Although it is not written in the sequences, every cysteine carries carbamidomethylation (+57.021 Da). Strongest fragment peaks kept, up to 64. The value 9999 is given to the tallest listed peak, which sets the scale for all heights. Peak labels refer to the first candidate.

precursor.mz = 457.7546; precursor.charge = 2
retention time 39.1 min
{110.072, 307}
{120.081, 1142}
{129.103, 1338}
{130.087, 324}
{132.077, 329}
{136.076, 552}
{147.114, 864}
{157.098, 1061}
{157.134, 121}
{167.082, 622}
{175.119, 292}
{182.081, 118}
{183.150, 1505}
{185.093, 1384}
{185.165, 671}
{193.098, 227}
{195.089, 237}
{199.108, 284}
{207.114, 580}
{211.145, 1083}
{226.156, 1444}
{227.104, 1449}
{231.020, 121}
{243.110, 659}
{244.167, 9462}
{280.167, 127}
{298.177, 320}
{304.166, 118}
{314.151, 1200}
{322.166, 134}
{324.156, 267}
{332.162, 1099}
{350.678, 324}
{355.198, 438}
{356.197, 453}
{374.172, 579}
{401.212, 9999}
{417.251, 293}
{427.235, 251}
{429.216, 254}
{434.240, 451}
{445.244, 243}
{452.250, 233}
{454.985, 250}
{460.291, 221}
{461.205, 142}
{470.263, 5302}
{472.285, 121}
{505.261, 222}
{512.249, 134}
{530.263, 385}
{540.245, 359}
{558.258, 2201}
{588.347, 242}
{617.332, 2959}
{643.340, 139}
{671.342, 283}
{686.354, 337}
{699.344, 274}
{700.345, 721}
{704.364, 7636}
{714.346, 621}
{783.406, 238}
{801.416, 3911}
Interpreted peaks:
y(1): 147.114
y(2): 244.167
y(4): 470.263
y(5): 617.332
y(6): 704.364
y(7): 801.416
y(7)(2+): 401.212
b(2): 211.145
b(3): 298.177
b(4): 445.244
b(6): 671.342
y(1)-18: 129.103
y(1)-17: 130.087
y(2)-18: 226.156
y(3)-18: 355.198
y(4)-18: 452.250
y(6)-18: 686.354
y(7)-18: 783.406
b(3)-18: 280.167
b(4)-18: 427.235
a(2): 183.150
a(4): 417.251
PS-28 internal: 157.098
PS-18 internal: 167.082
PS internal: 185.093
PE-28 internal: 199.108
PE internal: 227.104
PSF-18 internal: 314.151
PEP internal: 324.156
PSF internal: 332.162
FPE internal: 374.172
PSFP internal: 429.216
SFPE internal: 461.205
PSFPE internal: 558.258
immonium F: 120.081
Assignment: LPSFPEPK
Estimated confidence: 0.99
Alternative assignments: none
Mods: none; Elemental formula: C44H67N9O12; Theoretical neutral mass: 913.4909 Da; Mass error: +4.1 ppm; Cleavages seen: 6 of 7; Source protein: Sialic acid-binding Ig-like lectin 10 (SIGLEC10, Q96LC7); Location: 643-650

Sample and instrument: The biological material was derived from Homo sapiens. Fragmentation was done with HCD.